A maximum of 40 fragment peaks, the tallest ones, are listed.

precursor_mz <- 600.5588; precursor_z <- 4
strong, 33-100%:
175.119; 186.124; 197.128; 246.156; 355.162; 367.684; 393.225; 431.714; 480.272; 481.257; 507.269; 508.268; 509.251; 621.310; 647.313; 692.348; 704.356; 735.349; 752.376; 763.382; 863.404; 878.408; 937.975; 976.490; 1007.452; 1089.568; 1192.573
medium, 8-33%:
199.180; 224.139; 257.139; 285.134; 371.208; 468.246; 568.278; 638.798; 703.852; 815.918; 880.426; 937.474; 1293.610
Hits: {"QLFHPEQLLTGKEDAANNFAR": "fair, 65%", "QLFHPEQLITGKEDAANNFAR": "speculative, 30%"}
The sequence fits with Ile and with Leu.
Measured neutral mass: 2398.206 Da
Annotated peaks, taking the likeliest candidate: y(1) at 175.12, y(2) at 246.16, y(3) at 393.23, y(4) at 507.27, y(5) at 621.31, y(6) at 692.35, y(7) at 763.38, y(8) at 878.41, y(9) at 1007.45, y(10) 2+ at 568.28, y(11) at 1192.57, y(12) at 1293.61, y(12) 2+ at 647.31, y(13) 2+ at 703.85, y(17) 2+ at 937.47, b(6) at 752.38, b(7) at 880.43, y(12)-NH3 2+ at 638.80, y(15)-NH3 2+ at 815.92, b(2)-H2O at 224.14, b(3)-H2O at 371.21, b(4)-H2O at 508.27, b(4)-NH3 at 509.25, b(6)-NH3 at 735.35, b(6)-H2O 2+ at 367.68, b(7)-NH3 at 863.40, b(7)-H2O 2+ at 431.71, b(8)-NH3 at 976.49, b(9)-NH3 at 1089.57, b(17)-H2O 2+ at 937.98, internal GK at 186.12, internal FH-CO at 257.14, internal FH at 285.13, internal PEQ at 355.16, internal PEQL at 468.25, y(13) 2+ isotope at 704.36

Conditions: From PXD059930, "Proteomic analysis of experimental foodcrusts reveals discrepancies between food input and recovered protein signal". Salmon, beef fat and beetroot were mixed in 20% steps (21 mixtures), cooked repeatedly in ceramic vessels and the charred foodcrust was sampled after the 1st, 5th and 9th cooking and after 52 days of burial. Proteomics tested how well the recovered proteins reflect the food input. This deposit holds a few food reference runs and a foodcrust run. Peptides were produced with trypsin as the protease. MS instrument: Orbitrap Fusion | fragmentation: HCD.